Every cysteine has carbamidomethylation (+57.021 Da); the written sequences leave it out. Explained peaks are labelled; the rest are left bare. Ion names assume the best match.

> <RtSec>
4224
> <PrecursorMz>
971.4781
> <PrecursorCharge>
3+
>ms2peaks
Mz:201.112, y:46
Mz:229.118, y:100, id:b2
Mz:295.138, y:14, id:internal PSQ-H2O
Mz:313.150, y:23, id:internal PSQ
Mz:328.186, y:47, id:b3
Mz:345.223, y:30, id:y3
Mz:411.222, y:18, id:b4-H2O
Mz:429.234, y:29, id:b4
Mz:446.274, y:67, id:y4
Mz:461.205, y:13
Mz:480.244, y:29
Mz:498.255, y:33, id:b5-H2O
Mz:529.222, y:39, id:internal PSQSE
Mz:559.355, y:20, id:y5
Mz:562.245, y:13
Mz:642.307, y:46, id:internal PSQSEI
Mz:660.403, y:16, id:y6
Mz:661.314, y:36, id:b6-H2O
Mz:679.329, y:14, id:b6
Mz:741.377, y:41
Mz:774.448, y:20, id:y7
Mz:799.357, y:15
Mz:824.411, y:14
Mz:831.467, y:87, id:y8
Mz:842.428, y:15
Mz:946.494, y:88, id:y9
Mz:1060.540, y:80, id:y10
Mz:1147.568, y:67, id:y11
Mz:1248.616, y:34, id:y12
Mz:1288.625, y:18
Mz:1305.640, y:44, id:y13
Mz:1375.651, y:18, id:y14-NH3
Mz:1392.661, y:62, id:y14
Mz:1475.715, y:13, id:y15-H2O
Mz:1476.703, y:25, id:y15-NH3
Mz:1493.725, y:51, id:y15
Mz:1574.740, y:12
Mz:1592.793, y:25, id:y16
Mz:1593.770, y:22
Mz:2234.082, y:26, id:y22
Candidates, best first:
- DLVTSYPSQSEIVTSGTSNN(deam)GNTITGIR: very strong
Mods: deamidation on N20
Formula: C121H198N34O49
Monoisotopic mass: 2911.4047 Da
Error: +2.7 ppm
Cleavages seen: 18 of 27
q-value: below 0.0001
Protein: Peptidase M14 domain-containing protein (SMACR_02021, A0A8S8ZUH1)
Species: Sordaria macrospora
Measured neutral mass: 2911.412 Da
Order taken from the database: D1-L2, S5-Y6, P7-I12, G26-R28

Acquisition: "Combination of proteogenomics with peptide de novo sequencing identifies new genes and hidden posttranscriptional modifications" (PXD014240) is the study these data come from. The sample material stems from Sordaria macrospora. Conditions of this sample: strain: R19027 (wild type); genotype: wild type; genome: PRJNA391581; material: mycelium; time: 7 days; medium: BMM liquid medium; method: trypsin digestion, pH 8. The peptides come from proteins digested with trypsin.